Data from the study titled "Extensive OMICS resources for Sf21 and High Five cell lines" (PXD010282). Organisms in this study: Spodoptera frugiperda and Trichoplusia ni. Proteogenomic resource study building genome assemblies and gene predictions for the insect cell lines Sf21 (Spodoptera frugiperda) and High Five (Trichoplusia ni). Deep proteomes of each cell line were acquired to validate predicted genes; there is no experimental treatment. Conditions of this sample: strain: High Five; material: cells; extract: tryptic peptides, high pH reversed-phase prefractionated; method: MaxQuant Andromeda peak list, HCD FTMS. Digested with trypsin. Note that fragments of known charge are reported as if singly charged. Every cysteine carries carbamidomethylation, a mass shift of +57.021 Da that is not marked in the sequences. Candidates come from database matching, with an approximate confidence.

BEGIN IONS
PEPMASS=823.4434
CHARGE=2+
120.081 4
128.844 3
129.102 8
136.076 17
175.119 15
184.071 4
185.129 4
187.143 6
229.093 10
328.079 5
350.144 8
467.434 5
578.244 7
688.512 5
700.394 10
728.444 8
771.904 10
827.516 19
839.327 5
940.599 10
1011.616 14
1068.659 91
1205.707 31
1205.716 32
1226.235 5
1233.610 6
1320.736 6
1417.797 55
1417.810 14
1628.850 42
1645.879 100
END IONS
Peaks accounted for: y1 175.119; y7 728.444; y8 827.516; y9 940.599; y10 1011.616; y11 1068.659; y12 1205.707; y13 1320.736; y14 1417.797; b2 229.093; y14-H2O 2+ 700.394; precursor 1645.879; int. AL 185.129; int. PDH 350.144
ID: NNPDHGALVQALAGLR (confidence 99%)
Elemental formula: C70H116N24O22 | Theoretical neutral mass: 1644.8696 Da | Precursor error: +1.6 ppm | Bond coverage: 9 of 15 | Observed mass: 1644.872 Da | Stretches of unproven order: Q10-L15